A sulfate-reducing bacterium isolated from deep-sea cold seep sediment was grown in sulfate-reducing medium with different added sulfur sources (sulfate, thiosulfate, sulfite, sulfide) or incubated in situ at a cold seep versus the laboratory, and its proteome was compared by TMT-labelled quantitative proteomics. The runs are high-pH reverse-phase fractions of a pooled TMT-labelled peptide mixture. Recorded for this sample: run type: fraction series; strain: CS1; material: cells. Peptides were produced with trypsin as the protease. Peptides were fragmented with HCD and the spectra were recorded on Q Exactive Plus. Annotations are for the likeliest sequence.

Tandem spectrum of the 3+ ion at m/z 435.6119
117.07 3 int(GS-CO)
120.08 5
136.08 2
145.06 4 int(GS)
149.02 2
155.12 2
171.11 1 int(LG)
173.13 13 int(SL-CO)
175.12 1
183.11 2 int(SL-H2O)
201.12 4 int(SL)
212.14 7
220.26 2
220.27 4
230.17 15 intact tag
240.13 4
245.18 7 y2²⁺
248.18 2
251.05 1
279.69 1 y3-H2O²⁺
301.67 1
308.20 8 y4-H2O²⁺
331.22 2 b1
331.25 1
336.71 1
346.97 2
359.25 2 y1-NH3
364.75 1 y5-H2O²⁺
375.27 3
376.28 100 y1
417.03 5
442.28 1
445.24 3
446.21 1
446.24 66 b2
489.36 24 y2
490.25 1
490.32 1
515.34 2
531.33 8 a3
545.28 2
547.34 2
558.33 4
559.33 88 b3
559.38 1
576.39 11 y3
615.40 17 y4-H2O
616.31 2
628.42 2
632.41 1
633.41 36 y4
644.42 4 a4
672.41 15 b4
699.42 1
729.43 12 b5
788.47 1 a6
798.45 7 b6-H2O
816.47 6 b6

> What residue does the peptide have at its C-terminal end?
K, that is, lysine.

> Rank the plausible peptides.
[TMT6plex]-TDLLGSLK[TMT6plex]
Confidence: 99%